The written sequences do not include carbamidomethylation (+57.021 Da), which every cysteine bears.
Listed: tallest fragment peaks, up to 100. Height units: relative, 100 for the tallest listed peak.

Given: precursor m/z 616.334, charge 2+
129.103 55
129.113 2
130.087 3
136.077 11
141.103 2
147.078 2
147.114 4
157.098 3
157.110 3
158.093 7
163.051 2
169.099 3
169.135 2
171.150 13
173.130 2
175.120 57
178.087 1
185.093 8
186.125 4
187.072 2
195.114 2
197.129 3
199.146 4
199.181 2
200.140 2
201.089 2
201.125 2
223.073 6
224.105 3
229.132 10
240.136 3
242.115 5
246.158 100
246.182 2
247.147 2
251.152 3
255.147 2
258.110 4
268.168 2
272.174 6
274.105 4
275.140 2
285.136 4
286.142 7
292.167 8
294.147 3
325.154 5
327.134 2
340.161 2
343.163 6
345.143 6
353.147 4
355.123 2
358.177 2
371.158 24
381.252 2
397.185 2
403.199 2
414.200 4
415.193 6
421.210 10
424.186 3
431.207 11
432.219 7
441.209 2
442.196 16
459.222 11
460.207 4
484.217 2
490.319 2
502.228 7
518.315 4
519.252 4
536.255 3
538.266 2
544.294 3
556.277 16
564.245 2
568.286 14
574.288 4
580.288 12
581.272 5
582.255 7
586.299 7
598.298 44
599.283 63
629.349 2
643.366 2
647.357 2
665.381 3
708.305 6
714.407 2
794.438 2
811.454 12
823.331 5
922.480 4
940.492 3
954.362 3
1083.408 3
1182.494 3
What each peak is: immonium Y at 136.077, y1 at 147.078, b2-NH3 at 275.140, b2 at 292.167, y2 at 294.147, b3-H2O at 403.199, b3 at 421.210, y3 at 431.207, y4 at 544.294, y5 at 643.366, y6 at 714.407, y7 at 811.454, y8-H2O at 922.480, y8 at 940.492
Assignment: YKEPAVIHFQ
P(correct): 0.90
Mods: none; Formula: C59H86N14O15; Theoretical neutral mass: 1230.6397 Da; Share of listed intensity explained: 10%; Bonds covered: 8 of 9; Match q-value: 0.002; Peptide ends: one end was not made by the enzyme; Order taken from the database: Y1-K2

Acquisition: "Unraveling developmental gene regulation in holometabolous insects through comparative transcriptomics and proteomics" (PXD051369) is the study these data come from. Source species: Bombyx mori. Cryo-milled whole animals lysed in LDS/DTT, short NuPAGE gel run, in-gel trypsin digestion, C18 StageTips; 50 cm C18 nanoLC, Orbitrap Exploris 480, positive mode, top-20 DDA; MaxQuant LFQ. Conditions of this sample: material: whole animal; time: egg, freshly laid (white); stage: egg. Proteins were subjected to digestion with trypsin. Fragmentation was carried out by HCD, with Orbitrap Exploris 480 as the instrument.